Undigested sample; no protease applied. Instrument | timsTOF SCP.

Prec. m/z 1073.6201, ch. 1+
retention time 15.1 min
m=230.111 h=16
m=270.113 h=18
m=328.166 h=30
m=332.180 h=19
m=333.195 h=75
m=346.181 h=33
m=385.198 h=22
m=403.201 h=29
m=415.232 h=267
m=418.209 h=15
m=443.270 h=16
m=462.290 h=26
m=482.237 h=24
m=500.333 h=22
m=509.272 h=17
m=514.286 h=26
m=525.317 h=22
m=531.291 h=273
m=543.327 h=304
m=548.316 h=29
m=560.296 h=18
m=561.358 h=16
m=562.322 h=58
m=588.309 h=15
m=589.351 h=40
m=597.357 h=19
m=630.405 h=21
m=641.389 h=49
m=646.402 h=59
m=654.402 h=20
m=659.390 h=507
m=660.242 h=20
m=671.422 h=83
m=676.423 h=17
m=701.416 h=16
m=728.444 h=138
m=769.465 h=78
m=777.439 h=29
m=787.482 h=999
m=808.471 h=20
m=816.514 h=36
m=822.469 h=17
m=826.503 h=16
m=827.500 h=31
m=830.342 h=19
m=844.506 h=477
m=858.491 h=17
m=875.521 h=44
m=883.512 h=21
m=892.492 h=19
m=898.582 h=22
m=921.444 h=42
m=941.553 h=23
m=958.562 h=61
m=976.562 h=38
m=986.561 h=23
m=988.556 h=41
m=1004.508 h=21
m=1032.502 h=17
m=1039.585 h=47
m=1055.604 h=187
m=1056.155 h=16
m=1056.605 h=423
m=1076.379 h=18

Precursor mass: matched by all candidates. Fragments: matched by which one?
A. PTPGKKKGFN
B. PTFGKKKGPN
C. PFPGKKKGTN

Choice B (PTFGKKKGPN). The counts of b and y ions that match are 3 for A, 14 for B and 2 for C.

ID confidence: 0.99
Fragment assignments:
- y_2, 230.111
- int(FGK), 333.195
- b_3, 346.181
- b_4, 403.201
- y_4, 415.232
- b_5, 531.291
- y_5, 543.327
- b_6-H2O, 641.389
- y_6-NH3, 654.402
- b_6, 659.390
- y_6, 671.422
- y_7, 728.444
- b_7-H2O, 769.465
- b_7, 787.482
- a_8, 816.514
- b_8-H2O, 826.503
- b_8, 844.506
- y_8-NH3, 858.491
- y_8, 875.521
- b_9, 941.553
- y_9-H2O, 958.562
- y_9, 976.562
- precursor-H2O, 1055.604
- precursor-NH3, 1056.605